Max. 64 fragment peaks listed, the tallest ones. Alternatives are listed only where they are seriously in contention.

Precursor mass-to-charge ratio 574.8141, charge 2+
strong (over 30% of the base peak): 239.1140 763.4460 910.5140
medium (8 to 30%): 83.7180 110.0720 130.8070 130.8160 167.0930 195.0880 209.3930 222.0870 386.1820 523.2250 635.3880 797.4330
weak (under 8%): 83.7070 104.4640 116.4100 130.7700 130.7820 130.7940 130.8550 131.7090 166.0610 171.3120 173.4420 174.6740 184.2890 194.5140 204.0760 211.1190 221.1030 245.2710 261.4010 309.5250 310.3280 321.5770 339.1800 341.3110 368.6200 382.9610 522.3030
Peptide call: THFQLAYRL
Confidence in the match: 99%
PTMs: none | Error: -0.2 ppm | Bonds covered: 4 of 8 | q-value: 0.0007 | Source protein: Caspase-2 (CASP2, P42575) | Protein's organism: Homo sapiens | Residues whose order the peaks leave open: T1-H2, A6-L9
Peak identities:
- immonium H, 110.0720
- a2, 211.1190
- b2-18, 221.1030
- b2, 239.1140
- b3, 386.1820
- y4, 522.3030
- y5, 635.3880
- y6, 763.4460
- y7, 910.5140

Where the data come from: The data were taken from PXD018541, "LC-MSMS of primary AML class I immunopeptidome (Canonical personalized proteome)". Organism: Homo sapiens. The study sought tumor-specific antigens for an anti-leukemia vaccine by deep profiling of MHC class I-presented peptides from primary acute myeloid leukemia samples of 19 patients. Immunopeptidomes were searched against personalized canonical proteomes derived from each patient's RNA sequencing. One patient sample was expanded as a xenograft tumor in immunodeficient mice. The sample: material: leukemic blasts; clinical group: acute myeloid leukemia; extract: MHC class I peptides. These peptides were analyzed without prior protease digestion. Instrument | Q Exactive HF.